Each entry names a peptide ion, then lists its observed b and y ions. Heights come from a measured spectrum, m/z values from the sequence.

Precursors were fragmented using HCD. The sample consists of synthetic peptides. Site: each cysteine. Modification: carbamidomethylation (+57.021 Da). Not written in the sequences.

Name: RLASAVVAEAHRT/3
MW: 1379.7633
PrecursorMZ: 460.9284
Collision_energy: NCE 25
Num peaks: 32
120.07 1 y1
207.12 5 y3(2+)
242.63 14 y4(2+)
250.15 2 b5(2+)
270.19 1 b2
276.17 10 y2
299.69 17 b6(2+)
307.16 13 y5(2+)
341.23 1 b3
342.67 56 y6(2+)
349.22 37 b7(2+)
384.74 25 b8(2+)
392.21 43 y7(2+)
413.23 31 y3
428.26 3 b4
441.74 5 y8(2+)
449.26 10 b9(2+)
477.26 1 y9(2+)
484.26 45 y4
484.78 2 b10(2+)
499.30 58 b5
553.31 4 b11(2+)
598.37 100 b6
613.31 43 y5
631.36 1 b12(2+)
684.34 59 y6
697.44 33 b7
768.47 9 b8
783.41 16 y7
882.48 1 y8
897.52 4 b9
968.55 2 b10

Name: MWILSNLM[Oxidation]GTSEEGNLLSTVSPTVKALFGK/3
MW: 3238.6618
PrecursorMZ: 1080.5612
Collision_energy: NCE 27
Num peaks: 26
147.11 12 y1
204.13 8 y2
318.13 100 b2
351.20 8 y3
431.21 71 b3
524.31 8 y10(2+)
544.30 19 b4
624.37 5 y12(2+)
631.33 6 b5
667.89 15 y13(2+)
724.43 9 y14(2+)
745.37 11 b6
858.45 13 b7
960.59 18 y9
1005.49 9 b8
1039.06 7 y20(2+)
1047.62 30 y10
1118.10 29 y22(2+)
1191.61 37 y23(2+)
1247.74 10 y12
1248.16 16 y24(2+)
1305.18 21 y25(2+)
1334.77 23 y13
1348.69 58 y26(2+)
1405.24 39 y27(2+)
1461.78 14 y28(2+)

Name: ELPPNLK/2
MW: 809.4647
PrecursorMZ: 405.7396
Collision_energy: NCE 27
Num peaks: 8
147.11 6 y1
236.15 1 y4(2+)
243.13 7 b2
260.20 6 y2
284.68 100 y5(2+)
374.24 4 y3
471.29 36 y4
568.35 91 y5

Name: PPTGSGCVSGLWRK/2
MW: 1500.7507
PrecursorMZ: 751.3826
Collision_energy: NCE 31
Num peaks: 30
147.11 2 y1
195.11 4 b2
296.16 6 b3
303.21 3 y2
353.18 3 b4
440.21 3 b5
489.29 4 y3
497.24 1 b6
503.27 1 y8(2+)
531.78 1 y9(2+)
575.30 2 y10(2+)
602.38 1 y4
603.81 7 y11(2+)
654.33 17 y12(2+)
657.27 2 b7
678.33 21 b13(2+)
702.86 100 y13(2+)
746.43 15 y6
756.33 3 b8
843.37 1 b9
845.50 5 y7
900.39 1 b10
1005.53 4 y8
1013.47 3 b11
1062.55 10 y9
1149.58 6 y10
1199.55 1 b12
1206.60 16 y11
1307.65 19 y12
1404.71 16 y13

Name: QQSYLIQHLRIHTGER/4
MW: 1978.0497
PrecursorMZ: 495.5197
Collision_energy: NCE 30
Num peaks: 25
175.12 10 y1
181.10 1 y3(2+)
231.62 1 y4(2+)
257.12 4 b2
300.15 1 y5(2+)
356.69 1 y6(2+)
361.18 5 y3
373.54 14 y9(3+)
416.23 8 y10(3+)
434.74 9 y7(2+)
453.92 36 y11(3+)
462.23 10 y4
491.62 56 y12(3+)
540.30 4 b13(3+)
545.97 19 y13(3+)
559.81 95 y9(2+)
574.98 40 y14(3+)
599.29 4 y5
620.30 3 b5
623.84 100 y10(2+)
680.38 60 y11(2+)
712.37 4 y6
736.93 46 y12(2+)
818.46 4 y13(2+)
861.97 1 y14(2+)

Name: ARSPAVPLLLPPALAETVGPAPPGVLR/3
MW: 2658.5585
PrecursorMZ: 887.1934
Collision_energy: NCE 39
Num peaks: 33
158.09 3 b3(2+)
175.12 35 y1
271.18 8 y5(2+)
288.20 7 y2
315.18 5 b3
319.70 18 y6(2+)
340.20 16 b7(2+)
396.74 4 b8(2+)
403.75 3 y8(2+)
444.29 4 y4
453.28 6 b9(2+)
483.27 6 b5
509.82 4 b10(2+)
541.35 18 y5
582.34 29 b6
638.40 46 y6
642.40 3 b13(2+)
709.44 6 y7
792.47 26 b8
806.49 72 y8
821.47 6 y17(2+)
863.51 100 y9
905.56 38 b9
962.58 19 y10
1018.64 87 b10
1063.63 15 y11
1192.67 9 y12
1263.71 11 y13
1283.78 4 b13
1376.79 3 y14
1447.83 3 y15
1544.88 6 y16
1641.93 8 y17

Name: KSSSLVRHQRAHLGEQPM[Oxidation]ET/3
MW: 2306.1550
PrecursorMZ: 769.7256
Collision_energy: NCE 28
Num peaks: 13
120.07 3 y1
249.11 3 y2
396.14 3 y3
493.20 31 y4
694.39 6 b12(2+)
750.93 6 b13(2+)
779.44 3 b14(2+)
843.96 24 b15(2+)
907.99 100 b16(2+)
1030.03 11 b18(2+)
1046.52 7 y18(2+)
1090.04 16 y19(2+)
1094.56 3 b19(2+)

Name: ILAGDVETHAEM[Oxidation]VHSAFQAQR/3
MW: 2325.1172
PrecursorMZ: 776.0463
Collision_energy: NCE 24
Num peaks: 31
175.12 7 y1
227.18 38 b2
298.21 7 b3
355.23 2 b4
470.26 8 b5
472.74 11 y8(2+)
502.27 2 y4
569.33 6 b6
595.79 4 y10(2+)
642.30 5 b12(2+)
649.34 5 y5
660.31 3 y11(2+)
695.83 10 y12(2+)
720.38 7 y6
760.36 10 b14(2+)
764.36 10 y13(2+)
803.88 4 b15(2+)
807.41 14 y7
814.88 11 y14(2+)
839.40 4 b16(2+)
879.40 23 y15(2+)
912.93 2 b17(2+)
928.94 18 y16(2+)
936.48 3 b9
944.47 6 y8
986.45 8 y17(2+)
1014.96 40 y18(2+)
1050.48 100 y19(2+)
1076.51 3 b20(2+)
1107.02 10 y20(2+)
1136.56 3 b11

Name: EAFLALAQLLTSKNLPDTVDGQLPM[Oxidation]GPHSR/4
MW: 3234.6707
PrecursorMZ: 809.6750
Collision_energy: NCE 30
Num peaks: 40
175.12 11 y1
201.09 39 b2
262.15 7 y2
348.16 31 b3
350.66 2 y6(2+)
399.19 39 y7(2+)
455.73 10 y8(2+)
461.24 9 b4
496.26 8 y4
532.28 6 b5
541.59 3 y15(3+)
548.27 7 y10(2+)
553.28 15 y5
579.29 2 y16(3+)
605.79 8 y11(2+)
645.36 4 b6
700.32 5 y6
705.84 2 y13(2+)
722.69 2 y20(3+)
760.39 4 y21(3+)
763.36 2 y14(2+)
797.37 100 y7
811.88 20 y15(2+)
840.77 3 y23(3+)
864.45 3 y24(3+)
868.43 13 y16(2+)
910.46 14 y8
913.51 2 b17(2+)
1012.54 4 y28(3+)
1033.01 5 y19(2+)
1038.51 5 y9
1083.53 9 y20(2+)
1095.54 15 y10
1140.08 5 y21(2+)
1196.62 6 y22(2+)
1210.56 15 y11
1260.65 6 y23(2+)
1352.71 3 y25(2+)
1370.71 3 b26(2+)
1622.76 5 y15

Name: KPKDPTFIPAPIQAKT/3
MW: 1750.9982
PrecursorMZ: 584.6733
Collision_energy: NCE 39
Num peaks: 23
120.07 10 y1
226.15 37 b2
248.16 20 y2
319.20 12 y3
329.20 36 y6(2+)
334.19 4 b6(2+)
354.25 11 b3
364.72 2 y7(2+)
407.73 15 b7(2+)
413.25 15 y8(2+)
447.26 36 y4
464.27 4 b8(2+)
469.28 28 b4
548.31 2 b10(2+)
560.34 15 y5
566.33 6 b5
657.39 100 y6
667.38 20 b6
717.41 6 b13(2+)
728.43 23 y7
814.45 84 b7
825.48 71 y8
927.53 20 b8

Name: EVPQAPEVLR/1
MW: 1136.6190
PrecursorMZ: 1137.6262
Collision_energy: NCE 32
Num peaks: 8
175.12 58 y1
326.17 33 b3
387.27 30 y3
525.27 20 b5
613.37 34 y5
622.32 24 b6
909.52 45 y8
1008.58 100 y9

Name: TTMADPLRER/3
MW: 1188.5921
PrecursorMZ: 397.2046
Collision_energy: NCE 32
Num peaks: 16
175.12 5 y1
203.10 4 b2
230.63 1 y3(2+)
287.18 1 y4(2+)
304.16 1 y2
335.70 100 y5(2+)
393.22 2 y6(2+)
428.74 9 y7(2+)
460.26 1 y3
494.26 19 y8(2+)
508.25 1 b9(2+)
544.78 7 y9(2+)
573.35 1 y4
670.40 2 y5
856.46 1 y7
886.45 1 b8

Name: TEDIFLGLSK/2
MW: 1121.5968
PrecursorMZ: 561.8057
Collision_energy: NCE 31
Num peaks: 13
147.11 17 y1
231.10 59 b2
234.14 10 y2
346.12 45 b3
347.23 3 y3
404.25 24 y4
459.21 6 b4
517.33 19 y5
606.28 4 b5
664.40 50 y6
777.49 17 y7
892.51 100 y8
1021.56 5 y9

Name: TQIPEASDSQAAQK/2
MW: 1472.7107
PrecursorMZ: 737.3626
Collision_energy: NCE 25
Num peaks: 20
147.11 1 y1
230.11 69 b2
275.17 1 y2
343.20 27 b3
346.21 1 y3
417.25 1 y4
440.25 1 b4
545.30 1 y5
566.27 34 y11(2+)
569.29 1 b5
622.81 15 y12(2+)
632.34 2 y6
640.33 1 b6
747.36 1 y7
834.40 5 y8
905.43 5 y9
1034.47 3 y10
1128.52 1 b11
1131.53 100 y11
1244.61 10 y12